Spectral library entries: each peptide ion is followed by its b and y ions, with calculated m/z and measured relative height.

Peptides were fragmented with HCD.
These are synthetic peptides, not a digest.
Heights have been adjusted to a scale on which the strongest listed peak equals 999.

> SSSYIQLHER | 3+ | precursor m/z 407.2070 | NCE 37
175.071 | 269 "b2+"
175.119 | 631 "y1+"
221.114 | 150 "y3++"
262.103 | 8 "b3+"
277.656 | 35 "y4++"
304.162 | 319 "y2+"
341.685 | 37 "y5++"
398.227 | 69 "y6++"
441.220 | 624 "y3+"
479.759 | 11 "y7++"
554.305 | 831 "y4+"
682.363 | 999 "y5+"
795.447 | 505 "y6+"
958.510 | 50 "y7+"

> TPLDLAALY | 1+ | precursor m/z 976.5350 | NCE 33
199.108 | 106 "b2+"
295.165 | 49 "y2+"
312.192 | 168 "b3+"
427.219 | 999 "b4+"
540.303 | 477 "b5+"
611.340 | 605 "b6+"
682.377 | 535 "b7+"
795.461 | 104 "b8+"

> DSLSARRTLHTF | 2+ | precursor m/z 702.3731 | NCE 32
166.086 | 62 "y1+"
203.066 | 41 "b2+"
267.134 | 83 "y2+"
404.193 | 75 "y3+"
517.277 | 19 "y4+"
569.310 | 102 "b10++"
601.344 | 29 "y10++"
619.834 | 64 "b11++"
630.321 | 26 "b6+"
644.860 | 999 "y11++"
774.426 | 24 "y6+"
786.422 | 24 "b7+"

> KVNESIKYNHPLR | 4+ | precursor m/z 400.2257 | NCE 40
175.119 | 589 "y1+"
193.132 | 297 "y3++"
228.171 | 48 "b2+"
261.661 | 83 "y4++"
288.203 | 417 "y2+"
309.843 | 4 "y7+++"
318.682 | 37 "y5++"
342.214 | 24 "b3+"
376.549 | 6 "y9+++"
385.256 | 999 "y3+"
400.214 | 66 "y6++"
464.262 | 126 "y7++"
471.256 | 30 "b4+"
520.804 | 15 "y8++"
522.315 | 180 "y4+"
558.288 | 16 "b5+"
564.320 | 30 "y9++"
628.841 | 18 "y10++"
636.358 | 204 "y5+"
671.372 | 21 "b6+"
685.862 | 15 "y11++"
799.421 | 263 "y6+"
927.516 | 99 "y7+"
1040.600 | 12 "y8+"
1127.632 | 16 "y9+"

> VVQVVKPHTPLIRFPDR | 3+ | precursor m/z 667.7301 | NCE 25
175.119 | 227 "y1+"
199.144 | 147 "b2+"
327.203 | 444 "b3+"
402.230 | 5 "y6++"
426.271 | 254 "b4+"
494.801 | 11 "b9++"
507.298 | 28 "y8++"
525.340 | 97 "b5+"
534.267 | 10 "y4+"
557.822 | 17 "y9++"
626.352 | 33 "y10++"
674.878 | 999 "y11++"
734.462 | 8 "b13++"
738.925 | 396 "y12++"
788.460 | 505 "y13++"
837.994 | 312 "y14++"
902.023 | 300 "y15++"
914.036 | 123 "b16++"
951.557 | 17 "y16++"
1013.589 | 6 "y8+"

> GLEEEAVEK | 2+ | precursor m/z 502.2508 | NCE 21
147.113 | 128 "y1+"
171.113 | 710 "b2+"
276.155 | 164 "y2+"
300.155 | 182 "b3+"
375.224 | 85 "y3+"
417.198 | 288 "y7++"
429.198 | 65 "b4+"
446.261 | 130 "y4+"
473.740 | 52 "y8++"
558.241 | 30 "b5+"
575.304 | 203 "y5+"
629.278 | 30 "b6+"
704.346 | 453 "y6+"
728.346 | 32 "b7+"
833.389 | 999 "y7+"
857.389 | 34 "b8+"

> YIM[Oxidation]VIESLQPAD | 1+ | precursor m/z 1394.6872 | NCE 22
205.082 | 9 "y2+"
302.135 | 42 "y3+"
424.190 | 69 "b3+"
430.193 | 103 "y4+"
523.258 | 186 "b4+"
630.309 | 25 "y6+"
636.343 | 289 "b5+"
759.352 | 64 "y7+"
765.385 | 308 "b6+"
852.417 | 326 "b7+"
872.436 | 18 "y8+"
965.501 | 563 "b8+"
1093.560 | 999 "b9+"
1118.540 | 13 "y10+"
1190.613 | 31 "b10+"
1261.650 | 44 "b11+"

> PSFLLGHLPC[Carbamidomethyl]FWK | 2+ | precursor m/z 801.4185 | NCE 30
147.113 | 180 "y1+"
185.092 | 158 "b2+"
332.160 | 507 "b3+"
333.192 | 293 "y2+"
445.245 | 465 "b4+"
480.261 | 49 "y3+"
522.758 | 34 "y8++"
558.329 | 124 "b5+"
561.792 | 99 "b10++"
579.300 | 47 "y9++"
615.350 | 32 "b6+"
635.842 | 84 "y10++"
640.291 | 36 "y4+"
709.376 | 197 "y11++"
737.344 | 999 "y5+"
752.409 | 285 "b7+"
752.892 | 177 "y12++"
850.428 | 296 "y6+"
865.493 | 387 "b8+"
987.487 | 288 "y7+"
1044.508 | 812 "y8+"
1122.576 | 46 "b10+"
1157.592 | 491 "y9+"
1269.645 | 181 "b11+"
1270.677 | 209 "y10+"
1455.724 | 37 "b12+"